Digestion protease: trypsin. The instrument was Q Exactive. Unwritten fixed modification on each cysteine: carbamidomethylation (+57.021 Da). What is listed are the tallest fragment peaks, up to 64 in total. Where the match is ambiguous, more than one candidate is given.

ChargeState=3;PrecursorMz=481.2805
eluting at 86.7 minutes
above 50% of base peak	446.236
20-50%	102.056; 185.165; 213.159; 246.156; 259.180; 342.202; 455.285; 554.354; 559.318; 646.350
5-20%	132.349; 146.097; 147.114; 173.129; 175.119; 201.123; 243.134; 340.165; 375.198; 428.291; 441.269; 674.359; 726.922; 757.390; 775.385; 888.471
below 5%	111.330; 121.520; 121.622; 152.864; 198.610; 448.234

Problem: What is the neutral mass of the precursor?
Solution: Take the m/z, subtract 1.00728, multiply what remains by 3, and you get 1440.820 Da.

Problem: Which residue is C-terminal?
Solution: R (arginine).

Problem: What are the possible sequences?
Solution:
* IVELVLESLAEAR (near certain, 99%)

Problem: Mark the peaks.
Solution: 102.056 is imm E, 173.129 is SL-CO internal, 175.119 is y1, 185.165 is a2, 201.123 is SL internal, 213.159 is b2, 243.134 is EL internal, 246.156 is y2, 342.202 is b3, 375.198 is y3, 441.269 is VELV internal, 446.236 is y4, 455.285 is b4, 554.354 is b5, 559.318 is y5, 646.350 is y6, 888.471 is y8